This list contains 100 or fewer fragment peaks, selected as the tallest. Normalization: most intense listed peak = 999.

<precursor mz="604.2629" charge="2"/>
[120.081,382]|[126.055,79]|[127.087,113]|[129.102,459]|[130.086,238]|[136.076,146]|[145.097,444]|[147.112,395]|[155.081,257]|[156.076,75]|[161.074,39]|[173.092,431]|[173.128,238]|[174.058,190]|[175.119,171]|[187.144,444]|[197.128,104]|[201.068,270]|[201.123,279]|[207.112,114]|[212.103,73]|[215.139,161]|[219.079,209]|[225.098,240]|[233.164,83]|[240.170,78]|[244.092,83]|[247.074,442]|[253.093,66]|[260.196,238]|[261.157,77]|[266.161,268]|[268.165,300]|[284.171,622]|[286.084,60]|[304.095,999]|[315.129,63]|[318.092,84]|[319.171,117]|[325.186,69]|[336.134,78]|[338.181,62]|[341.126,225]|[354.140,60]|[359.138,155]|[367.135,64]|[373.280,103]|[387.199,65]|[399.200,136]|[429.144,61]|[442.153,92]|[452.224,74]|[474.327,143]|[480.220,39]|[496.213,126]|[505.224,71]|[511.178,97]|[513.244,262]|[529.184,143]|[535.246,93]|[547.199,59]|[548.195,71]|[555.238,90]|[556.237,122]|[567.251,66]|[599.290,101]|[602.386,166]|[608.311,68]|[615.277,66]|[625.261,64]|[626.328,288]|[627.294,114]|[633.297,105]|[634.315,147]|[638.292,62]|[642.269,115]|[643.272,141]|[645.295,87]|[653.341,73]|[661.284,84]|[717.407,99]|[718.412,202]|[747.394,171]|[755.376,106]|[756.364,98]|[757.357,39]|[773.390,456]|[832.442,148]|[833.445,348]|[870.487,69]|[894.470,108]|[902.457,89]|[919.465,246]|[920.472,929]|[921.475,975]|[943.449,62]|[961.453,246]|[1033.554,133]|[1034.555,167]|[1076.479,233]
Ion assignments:
147.112,y1
284.171,y2
399.200,y3
513.244,y4
626.328,y5
773.390,y6
387.199,y6++
961.453,y8
1076.479,y9
247.074,b2
304.095,b3
129.102,y1-H2O
130.086,y1-NH3
266.161,y2-H2O
496.213,y4-NH3
608.311,y5-H2O
755.376,y6-H2O
756.364,y6-NH3
943.449,y8-H2O
286.084,b3-H2O
219.079,a2
367.135,int. NDH
480.220,int. LNDH
120.081,Imm-F
Top hit: MN[Deamidated]GMFLNDHK (99%)
Modifications: deamidation on N2
Formula: C51H78N14O16S2
Precursor mass error: -4.1 ppm
Intensity explained: 34%
Bond coverage: 9 of 9
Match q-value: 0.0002
Source protein: Polyadenylate-binding protein (Pabpc6, Q9D4E6)
Residues: 158-167

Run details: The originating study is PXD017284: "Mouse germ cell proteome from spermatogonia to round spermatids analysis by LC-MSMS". Sample: Mus musculus. Sample conditions: material: male germ cells; time: round spermatids; fraction: fraction 1. The digestion used trypsin. MS2 spectra: HCD, acquired on Q Exactive HF.